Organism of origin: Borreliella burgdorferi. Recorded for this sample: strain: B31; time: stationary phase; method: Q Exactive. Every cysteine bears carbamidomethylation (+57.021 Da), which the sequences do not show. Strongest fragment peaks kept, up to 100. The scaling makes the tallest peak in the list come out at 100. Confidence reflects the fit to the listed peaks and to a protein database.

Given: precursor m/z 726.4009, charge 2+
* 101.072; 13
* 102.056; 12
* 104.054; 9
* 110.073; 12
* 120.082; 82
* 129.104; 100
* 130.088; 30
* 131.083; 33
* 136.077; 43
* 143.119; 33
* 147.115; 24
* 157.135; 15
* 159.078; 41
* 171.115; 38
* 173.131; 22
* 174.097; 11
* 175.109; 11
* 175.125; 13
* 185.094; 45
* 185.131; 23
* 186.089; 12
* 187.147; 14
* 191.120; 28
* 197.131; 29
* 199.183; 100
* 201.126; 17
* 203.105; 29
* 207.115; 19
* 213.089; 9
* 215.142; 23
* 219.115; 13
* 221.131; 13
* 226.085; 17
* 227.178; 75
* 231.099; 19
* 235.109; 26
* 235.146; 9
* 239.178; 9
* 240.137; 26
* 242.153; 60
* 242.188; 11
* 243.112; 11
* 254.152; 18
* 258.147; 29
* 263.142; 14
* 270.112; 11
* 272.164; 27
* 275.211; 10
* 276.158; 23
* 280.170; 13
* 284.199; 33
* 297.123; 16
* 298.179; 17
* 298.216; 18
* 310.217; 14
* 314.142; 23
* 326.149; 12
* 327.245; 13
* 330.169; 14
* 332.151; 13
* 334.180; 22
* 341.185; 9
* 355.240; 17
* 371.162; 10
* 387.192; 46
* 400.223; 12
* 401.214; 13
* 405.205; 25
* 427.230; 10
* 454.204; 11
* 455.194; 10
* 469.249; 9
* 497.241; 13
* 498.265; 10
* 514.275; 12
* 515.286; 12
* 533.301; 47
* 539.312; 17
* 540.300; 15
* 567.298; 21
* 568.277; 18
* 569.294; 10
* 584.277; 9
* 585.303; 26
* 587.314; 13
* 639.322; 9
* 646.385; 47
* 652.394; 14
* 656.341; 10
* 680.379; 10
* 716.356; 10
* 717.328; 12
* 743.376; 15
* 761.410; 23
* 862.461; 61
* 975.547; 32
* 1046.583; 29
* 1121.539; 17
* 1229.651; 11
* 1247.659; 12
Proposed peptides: no reliable match